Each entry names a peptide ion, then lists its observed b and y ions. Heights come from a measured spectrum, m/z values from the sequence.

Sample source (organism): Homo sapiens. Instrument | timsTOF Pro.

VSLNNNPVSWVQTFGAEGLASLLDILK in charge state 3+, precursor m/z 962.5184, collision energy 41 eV
714.476 / 1000 <y6>
739.373 / 488 <b7>
774.438 / 636 <y15^2>
801.508 / 587 <y7>
872.545 / 901 <y8>
985.629 / 496 <y9>
1042.651 / 471 <y10>
1171.693 / 322 <y11>
1299.752 / 207 <y13>

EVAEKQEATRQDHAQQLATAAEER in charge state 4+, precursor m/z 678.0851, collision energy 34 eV
433.204 / 619 <y3>
504.241 / 343 <y4>
575.278 / 581 <y5>
676.326 / 229 <y6>
747.363 / 1000 <y7>
761.866 / 829 <b13^2>
797.384 / 943 <b14^2>
860.447 / 400 <y8>
861.414 / 857 <b15^2>
988.506 / 676 <y9>
1012.991 / 838 <y18^2>
1077.020 / 848 <y19^2>
1385.666 / 286 <b12>

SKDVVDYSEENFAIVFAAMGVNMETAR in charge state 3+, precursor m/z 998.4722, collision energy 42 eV
347.204 / 870 <y3>
430.230 / 514 <b4>
529.298 / 438 <b5>
644.325 / 199 <b6>
649.305 / 877 <y12^2>
698.839 / 603 <y13^2>
721.330 / 329 <y6>
799.373 / 534 <b14^2>
820.398 / 356 <y7>
848.907 / 534 <b15^2>
864.434 / 452 <y16^2>
877.420 / 1000 <y8>
922.441 / 651 <b16^2>
957.960 / 370 <b17^2>
993.478 / 781 <b18^2>
1008.460 / 479 <y9>
1023.463 / 445 <b9>
1058.998 / 863 <b19^2>
1079.497 / 329 <y10>
1150.534 / 493 <y11>
1152.505 / 445 <b10>
1259.585 / 62 <b23^2>
1297.603 / 192 <y12>
1413.617 / 62 <b12>

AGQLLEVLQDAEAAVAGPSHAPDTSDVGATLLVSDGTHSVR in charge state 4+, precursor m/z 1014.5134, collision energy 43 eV
257.124 / 592 <b3>
370.208 / 512 <b4>
483.293 / 648 <b5>
612.335 / 1000 <b6>
656.347 / 320 <y6>
711.404 / 536 <b7>
824.488 / 568 <b8>
858.406 / 376 <y8>
952.546 / 888 <b9>
957.475 / 624 <y9>
1015.021 / 400 <b21^2>
1067.573 / 280 <b10>
1070.559 / 184 <y10>
1121.061 / 496 <b23^2>
1210.096 / 872 <y24^2>
1267.653 / 304 <b12>
1274.125 / 352 <y26^2>

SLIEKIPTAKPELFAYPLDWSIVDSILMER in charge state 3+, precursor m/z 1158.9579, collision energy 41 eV
661.370 / 815 <y5>
684.429 / 467 <b6>
748.402 / 98 <y6>
819.977 / 761 <b15^2>
863.429 / 1000 <y7>
901.509 / 685 <b16^2>
950.035 / 837 <b17^2>
962.498 / 750 <y8>
1257.188 / 815 <b22^2>

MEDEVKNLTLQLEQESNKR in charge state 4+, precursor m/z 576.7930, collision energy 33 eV
376.117 / 322 <b3>
504.289 / 576 <y4>
505.160 / 924 <b4>
566.291 / 1000 <y9^2>
622.833 / 805 <y10^2>
633.331 / 754 <y5>
761.390 / 704 <y6>
846.366 / 720 <b7>
890.433 / 661 <y7>
1003.517 / 85 <y8>

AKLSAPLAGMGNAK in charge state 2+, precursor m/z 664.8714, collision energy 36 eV
200.139 / 1000 <b2>
313.223 / 423 <b3>
400.255 / 223 <b4>
471.293 / 646 <b5>
577.276 / 677 <y6>
648.313 / 931 <y7>
761.397 / 508 <y8>
858.450 / 639 <y9>
929.487 / 646 <y10>
1111.593 / 546 <b12>
1129.603 / 500 <y12>

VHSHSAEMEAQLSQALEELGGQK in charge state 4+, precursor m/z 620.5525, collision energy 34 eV
310.151 / 840 <b6^2>
374.672 / 724 <b7^2>
389.214 / 362 <y4>
440.193 / 532 <b8^2>
461.226 / 340 <b4>
502.298 / 287 <y5>
504.714 / 1000 <b9^2>
540.232 / 851 <b10^2>
548.258 / 351 <b5>
604.262 / 489 <b11^2>
619.295 / 410 <b6>
631.341 / 484 <y6>
660.804 / 340 <b12^2>
748.337 / 468 <b7>
760.384 / 873 <y7>
873.468 / 495 <y8>
879.378 / 335 <b8>
944.505 / 404 <y9>
1008.420 / 378 <b9>
1079.458 / 149 <b10>
1159.595 / 292 <y11>

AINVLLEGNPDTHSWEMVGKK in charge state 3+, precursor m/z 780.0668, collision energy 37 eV
299.171 / 803 <b3>
332.229 / 343 <y3>
398.240 / 936 <b4>
482.750 / 43 <y8^2>
511.324 / 506 <b5>
562.338 / 193 <y5>
601.803 / 391 <y10^2>
624.408 / 283 <b6>
691.381 / 348 <y6>
707.843 / 245 <y12^2>
731.370 / 412 <b14^2>
753.451 / 176 <b7>
764.864 / 712 <y13^2>
793.375 / 296 <y14^2>
857.896 / 824 <y15^2>
877.460 / 215 <y7>
888.931 / 39 <b16^2>
914.438 / 348 <y16^2>
964.492 / 176 <y8>
970.980 / 1000 <y17^2>
1020.515 / 219 <y18^2>
1077.536 / 532 <y19^2>
1101.551 / 361 <y9>